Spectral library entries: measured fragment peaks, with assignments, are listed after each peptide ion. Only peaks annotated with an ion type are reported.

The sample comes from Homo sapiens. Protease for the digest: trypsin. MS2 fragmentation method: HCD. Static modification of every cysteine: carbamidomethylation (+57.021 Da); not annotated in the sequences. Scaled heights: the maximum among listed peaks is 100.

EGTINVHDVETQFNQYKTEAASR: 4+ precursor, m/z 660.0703
102.055; 12.7 <a1>
110.073; 5.4 <imm(H)>
120.080; 7.0 <imm(F)>
169.061; 10.3 <b2-H2O>
383.193; 9.7 <b4-H2O>
497.235; 7.4 <b5-H2O>
584.286; 28.6 <y10++>
634.315; 17.3 <y6>
649.317; 7.8 <y11-NH3++>
657.825; 79.1 <y11++>
675.320; 26.9 <y17+++>
708.341; 18.2 <y18+++>
712.851; 7.3 <y12-H2O++>
713.343; 20.6 <y12-NH3++>
721.853; 33.2 <y12++>
746.355; 100.0 <y19+++>
772.377; 72.3 <y13++>
784.052; 47.2 <y20+++>
817.727; 22.5 <y21+++>
836.747; 13.6 <y22+++>
836.901; 25.7 <y14++>
886.429; 11.9 <y15++>
943.942; 10.4 <y16++>
944.446; 20.0 <y16++ M+1>
947.461; 27.1 <b9-H2O>
948.439; 8.9 <b9-NH3>
1053.544; 8.5 <y9>
1076.496; 21.6 <b10-H2O>
Probability correct: 0.99

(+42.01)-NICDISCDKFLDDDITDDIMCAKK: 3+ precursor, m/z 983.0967
120.081; 5.0 <imm(F)>
129.065; 5.0 <a1>
129.102; 11.0 <y1-H2O>
133.043; 6.5 <imm(C(cam))>
147.113; 6.9 <y1>
200.139; 39.1 <AK internal>
242.150; 65.8 <a2>
252.134; 25.7 <b2-H2O>
270.144; 29.2 <b2>
275.208; 6.5 <y2>
276.064; 8.6 <CD internal>
360.171; 4.3 <CAK internal>
389.148; 7.0 <ICD internal>
430.172; 5.0 <b3>
476.180; 4.6 <CDIS internal>
506.277; 10.9 <y4>
541.252; 9.6 <y9++>
545.199; 14.3 <b4>
597.795; 5.2 <y10++>
637.315; 11.9 <y5>
658.291; 4.3 <b5>
750.399; 9.0 <y6>
865.425; 13.2 <y7>
893.381; 13.8 <y22+++>
977.090; 8.6 <prec-H2O+++>
980.453; 23.4 <y8>
1021.969; 5.8 <y17++>
1081.500; 53.6 <y9>
1102.002; 9.9 <y18++>
1145.505; 39.7 <y19++>
1194.574; 8.7 <y10>
1202.033; 15.3 <y20++>
1259.558; 34.3 <y21++>
1309.599; 9.4 <y11>
1330.569; 11.4 <y22-H2O++>
1339.574; 100.0 <y22++>
1401.078; 4.5 <b23++>
1424.633; 9.4 <y12>
1539.665; 12.3 <y13>
1652.735; 7.4 <y14>
1799.819; 8.5 <y15>
Probability correct: 0.99